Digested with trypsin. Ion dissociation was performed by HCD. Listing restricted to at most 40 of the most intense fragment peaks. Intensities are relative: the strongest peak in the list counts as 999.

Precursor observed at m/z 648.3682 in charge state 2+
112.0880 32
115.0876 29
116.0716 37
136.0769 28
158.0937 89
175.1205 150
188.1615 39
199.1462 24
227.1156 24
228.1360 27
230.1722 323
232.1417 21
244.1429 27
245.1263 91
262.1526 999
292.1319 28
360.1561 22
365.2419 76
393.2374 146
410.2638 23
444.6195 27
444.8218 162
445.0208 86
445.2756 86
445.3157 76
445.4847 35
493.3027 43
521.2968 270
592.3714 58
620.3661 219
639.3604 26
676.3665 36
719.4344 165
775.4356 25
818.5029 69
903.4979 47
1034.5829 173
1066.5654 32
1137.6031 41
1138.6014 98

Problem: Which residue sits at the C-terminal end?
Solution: R (arginine).

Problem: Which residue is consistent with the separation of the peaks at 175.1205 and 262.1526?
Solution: The peaks are 87.0321 apart, matching serine (S) with residue mass 87.0320.

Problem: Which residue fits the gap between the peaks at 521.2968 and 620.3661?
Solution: It works out to 99.0693, which fits valine (V) (residue mass 99.0684).

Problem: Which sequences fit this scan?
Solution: [+229.1629]-YQVVVTDSR
Probability correct: 0.99

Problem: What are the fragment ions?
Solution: imm R-NH3 112.0880; imm Y 136.0769; y1-NH3 158.0937; y1 175.1205; int(VV) 199.1462; int(QV) 228.1360; cleaved tag 230.1722; y2-H2O 244.1429; y2-NH3 245.1263; y2 262.1526; y3-NH3 360.1561; a1 365.2419; b1 393.2374; a2 493.3027; b2 521.2968; a3 592.3714; b3 620.3661; precursor-H2O++ 639.3604; y6 676.3665; b4 719.4344; y7 775.4356; b5 818.5029; y8 903.4979; b7 1034.5829

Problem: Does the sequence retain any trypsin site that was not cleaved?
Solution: No.

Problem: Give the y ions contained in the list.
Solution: y1, y2, y6, y7 and y8.

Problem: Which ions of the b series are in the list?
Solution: b1, b2, b3, b4, b5 and b7.